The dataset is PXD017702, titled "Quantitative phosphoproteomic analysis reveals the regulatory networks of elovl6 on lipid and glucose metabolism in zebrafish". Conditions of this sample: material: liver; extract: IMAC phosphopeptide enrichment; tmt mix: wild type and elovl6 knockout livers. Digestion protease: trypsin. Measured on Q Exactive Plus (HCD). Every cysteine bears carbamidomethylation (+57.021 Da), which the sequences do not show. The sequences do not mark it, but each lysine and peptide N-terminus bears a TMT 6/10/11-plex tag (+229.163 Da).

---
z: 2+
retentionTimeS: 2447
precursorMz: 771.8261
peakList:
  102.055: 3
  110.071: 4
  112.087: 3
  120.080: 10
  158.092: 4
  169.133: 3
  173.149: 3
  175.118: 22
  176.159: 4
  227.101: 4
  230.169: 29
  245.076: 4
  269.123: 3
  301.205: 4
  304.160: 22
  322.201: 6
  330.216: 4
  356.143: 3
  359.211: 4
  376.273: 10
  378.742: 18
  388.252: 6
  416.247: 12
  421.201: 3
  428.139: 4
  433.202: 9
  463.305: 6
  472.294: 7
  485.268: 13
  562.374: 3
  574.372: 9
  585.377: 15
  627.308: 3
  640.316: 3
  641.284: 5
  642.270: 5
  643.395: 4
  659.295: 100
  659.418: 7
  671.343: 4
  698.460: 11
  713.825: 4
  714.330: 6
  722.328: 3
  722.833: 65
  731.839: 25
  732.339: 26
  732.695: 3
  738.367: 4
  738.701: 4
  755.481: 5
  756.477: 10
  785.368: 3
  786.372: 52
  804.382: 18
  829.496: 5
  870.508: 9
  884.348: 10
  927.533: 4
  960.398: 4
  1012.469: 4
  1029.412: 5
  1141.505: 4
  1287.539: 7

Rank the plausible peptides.
WS(ph)WDPEEER, very high

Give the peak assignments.
175.118 y1, 304.160 y2, 433.202 y3, 659.295 y5, 960.398 y7, 416.247 b1, 884.348 b4, 158.092 y1-NH3, 641.284 y5-H2O, 642.270 y5-NH3, 1029.412 y8-H3PO4, 485.268 b2-H3PO4, 671.343 b3-H3PO4, 786.372 b4-H3PO4, 1012.469 b6-H3PO4, 1141.505 b7-H3PO4, 388.252 a1, 722.833 precursor-H3PO4 2+, 227.101 int(PE), 356.143 int(PEE), 102.055 imm. E, 112.087 imm. R-NH3, 230.169 tag ion

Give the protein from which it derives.
LIM domain only protein 7 isoform X1 (lmo7a, A0A8M9QJL3), residues 1391 to 1399.

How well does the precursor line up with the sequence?
The calculated m/z equals 771.8268; accordingly, the error equals -0.9 ppm.

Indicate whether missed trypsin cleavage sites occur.
Missed cleavages: none.